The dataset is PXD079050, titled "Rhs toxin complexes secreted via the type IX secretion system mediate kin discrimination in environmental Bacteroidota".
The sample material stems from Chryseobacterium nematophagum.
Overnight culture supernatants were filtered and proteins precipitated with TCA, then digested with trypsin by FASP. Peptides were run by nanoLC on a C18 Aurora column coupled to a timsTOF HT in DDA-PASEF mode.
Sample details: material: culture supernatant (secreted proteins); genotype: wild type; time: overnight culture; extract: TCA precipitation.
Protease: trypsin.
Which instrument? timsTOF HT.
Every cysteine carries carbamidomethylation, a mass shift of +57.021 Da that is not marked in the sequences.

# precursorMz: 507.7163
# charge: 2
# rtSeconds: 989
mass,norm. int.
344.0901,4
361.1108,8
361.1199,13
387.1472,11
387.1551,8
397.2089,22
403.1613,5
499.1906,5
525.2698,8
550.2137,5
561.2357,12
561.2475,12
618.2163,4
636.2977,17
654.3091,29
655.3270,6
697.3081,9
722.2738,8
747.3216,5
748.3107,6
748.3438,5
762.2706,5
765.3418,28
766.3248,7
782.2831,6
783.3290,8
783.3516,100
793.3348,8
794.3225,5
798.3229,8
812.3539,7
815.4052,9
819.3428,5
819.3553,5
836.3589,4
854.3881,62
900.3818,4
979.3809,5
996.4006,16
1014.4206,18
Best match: CAEEQYSK
ID confidence: 0.99
Modifications: only the fixed ones | Explained intensity: 61% | Bond coverage: 5 of 7 | Measured neutral mass: 1013.418 Da | Stretches of unproven order: Y6-K8
Peaks accounted for:
* 361.1199 = b3
* 397.2089 = y3
* 525.2698 = y4
* 550.2137 = int. EEQY
* 618.2163 = b5
* 636.2977 = y5-H2O
* 654.3091 = y5
* 765.3418 = y6-H2O
* 766.3248 = y6-NH3
* 783.3516 = y6
* 854.3881 = y7
* 1014.4206 = prec